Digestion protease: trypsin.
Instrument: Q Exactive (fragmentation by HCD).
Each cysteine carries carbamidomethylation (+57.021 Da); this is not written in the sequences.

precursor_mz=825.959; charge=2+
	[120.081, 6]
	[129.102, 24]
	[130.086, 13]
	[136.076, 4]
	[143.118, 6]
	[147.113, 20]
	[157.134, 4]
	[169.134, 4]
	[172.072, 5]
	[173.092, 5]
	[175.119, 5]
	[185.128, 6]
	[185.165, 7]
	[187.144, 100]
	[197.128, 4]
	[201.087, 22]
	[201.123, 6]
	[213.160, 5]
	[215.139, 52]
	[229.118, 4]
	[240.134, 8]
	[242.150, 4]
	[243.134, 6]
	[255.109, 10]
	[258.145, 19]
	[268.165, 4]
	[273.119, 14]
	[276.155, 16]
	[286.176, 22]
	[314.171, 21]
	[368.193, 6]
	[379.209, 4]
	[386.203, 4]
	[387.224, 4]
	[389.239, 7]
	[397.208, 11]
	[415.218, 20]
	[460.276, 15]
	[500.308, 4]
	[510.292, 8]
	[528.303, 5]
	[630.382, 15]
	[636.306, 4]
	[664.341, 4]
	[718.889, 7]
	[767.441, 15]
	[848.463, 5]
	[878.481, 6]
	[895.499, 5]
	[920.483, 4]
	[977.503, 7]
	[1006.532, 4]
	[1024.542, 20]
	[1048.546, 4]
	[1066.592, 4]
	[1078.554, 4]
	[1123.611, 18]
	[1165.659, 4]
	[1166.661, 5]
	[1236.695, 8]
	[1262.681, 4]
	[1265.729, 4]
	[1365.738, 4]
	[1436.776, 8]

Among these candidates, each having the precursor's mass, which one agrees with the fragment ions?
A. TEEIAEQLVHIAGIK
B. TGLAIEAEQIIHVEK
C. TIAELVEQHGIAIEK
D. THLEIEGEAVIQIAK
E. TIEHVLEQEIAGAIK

Best fit: C
Matched b and y ion counts: 1 for A, 3 for B, 19 for C, 1 for D and 4 for E.

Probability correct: 99%
Interpreted peaks: y1 147.113, y2 276.155, y3 389.239, y4 460.276, y6 630.382, y7 767.441, y8 895.499, y9 1024.542, y10 1123.611, y11 1236.695, y12 1365.738, y13 1436.776, y13++ 718.889, b2 215.139, b3 286.176, b4 415.218, b5 528.303, b10 1078.554, b12 1262.681, y1-H2O 129.102, y1-NH3 130.086, y2-H2O 258.145, y8-NH3 878.481, y9-H2O 1006.532, b2-H2O 197.128, b3-H2O 268.165, b4-H2O 397.208, b5-H2O 510.292, a2 187.144, a4 387.224, a5 500.308, internal-IA-CO 157.134, internal-AE-CO 173.092, internal-IA 185.128, internal-LV-CO 185.165, internal-AE 201.087, internal-VE-CO 201.123, internal-LV 213.160, internal-VE 229.118, internal-GIA 242.150, internal-EL 243.134, internal-IAE 314.171, internal-HGIA 379.209